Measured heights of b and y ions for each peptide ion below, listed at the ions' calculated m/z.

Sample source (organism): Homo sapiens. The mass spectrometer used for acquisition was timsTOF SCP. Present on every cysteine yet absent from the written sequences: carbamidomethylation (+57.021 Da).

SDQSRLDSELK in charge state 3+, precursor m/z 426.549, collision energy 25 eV
260.197 27 y2
331.125 16 b3
389.239 15 y3
401.688 12 b7++
430.745 18 y7++
474.261 58 y8++
476.271 26 y4
538.291 100 y9++
574.258 19 b5
591.298 15 y5
595.804 58 y10++
687.342 15 b6
704.383 9 y6
802.369 12 b7
860.484 8 y7
889.401 9 b8
947.516 8 y8
1018.444 8 b9

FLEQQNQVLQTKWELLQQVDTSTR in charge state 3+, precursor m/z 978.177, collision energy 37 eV
363.199 80 y3
390.202 55 b3
464.246 54 y4
646.320 81 b5
678.342 34 y6
729.391 67 b12++
760.362 69 b6
802.426 90 y13++
806.400 7 y7
916.979 69 y15++
934.459 71 y8
943.494 35 b15++
973.521 81 y16++
987.489 56 b8
1000.036 54 b16++
1047.543 34 y9
1087.084 100 y18++
1128.095 76 b18++
1160.627 37 y10
1177.629 87 b19++
1208.135 19 y20++
1228.632 7 b10

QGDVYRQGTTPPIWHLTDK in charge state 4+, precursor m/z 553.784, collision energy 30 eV
262.140 53 y2
301.114 26 b3
476.271 57 y4
505.277 100 y8++
553.803 59 y9++
604.327 66 y10++
613.330 60 y5
650.818 42 b12++
707.360 11 b13++
719.347 42 b6
799.410 29 y6
800.399 56 b14++
912.494 62 y7
1009.547 26 y8
1106.599 28 y9

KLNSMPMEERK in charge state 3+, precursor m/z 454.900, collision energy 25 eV
303.214 40 y2
356.229 22 b3
395.200 100 y6++
432.257 41 y3
443.261 32 b4
460.720 43 y7++
561.258 19 y9++
561.299 61 y4
574.302 90 b5
617.800 34 y10++
671.354 28 b6
692.340 50 y5
789.392 85 y6
802.395 20 b7
1007.465 44 y8
1121.508 15 y9

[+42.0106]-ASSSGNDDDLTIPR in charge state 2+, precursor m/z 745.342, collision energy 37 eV
201.087 28 b2
272.172 58 y2
288.119 33 b3
375.151 22 b4
385.256 100 y3
432.173 20 b5
486.303 53 y4
546.215 22 b6
599.388 30 y5
661.242 31 b7
714.414 21 y6
776.269 23 b8
829.441 22 y7
891.296 48 b9
944.468 15 y8
1004.380 14 b10
1058.511 20 y9
1115.533 33 y10
1202.565 26 y11
1289.597 15 y12
1376.629 20 y13